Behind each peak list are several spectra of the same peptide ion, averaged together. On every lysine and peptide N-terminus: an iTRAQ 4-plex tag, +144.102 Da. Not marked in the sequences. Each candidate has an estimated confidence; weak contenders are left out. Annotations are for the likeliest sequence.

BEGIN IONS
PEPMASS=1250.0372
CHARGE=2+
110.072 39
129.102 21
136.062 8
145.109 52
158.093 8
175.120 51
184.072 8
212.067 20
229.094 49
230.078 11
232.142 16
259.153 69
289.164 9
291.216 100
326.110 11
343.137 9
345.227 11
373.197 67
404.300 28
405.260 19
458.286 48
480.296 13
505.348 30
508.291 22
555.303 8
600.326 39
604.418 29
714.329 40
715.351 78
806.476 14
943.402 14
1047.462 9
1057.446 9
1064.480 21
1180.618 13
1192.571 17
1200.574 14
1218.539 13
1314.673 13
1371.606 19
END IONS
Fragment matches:
- y1, 175.120
- y2, 289.164
- b1, 259.153
- b2, 373.197
- b4, 600.326
- b5, 715.351
- b8, 1064.480
- y1-NH3, 158.093
- y6-CH4SO, 714.329
- y8-CH4SO, 943.402
- y9-CH4SO, 1057.446
- y12-CH4SO, 1371.606
- b8-NH3, 1047.462
- a3, 458.286
- int. NNN, 343.137
- intact tag, 145.109
Rank 1: NNLNDSFDSLNNNDNNNM(ox)NR
Confidence: fairly confident
Also possible: none
Molecular formula: C94[13C]3H151N34[15N]O41S | Share of listed intensity explained: 51% | Order not fixed by the main ion series: L3-N4, S6-D8, S9-M18

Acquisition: This sample is of Plasmodium falciparum origin. For these spectra the fragmentation method was HCD.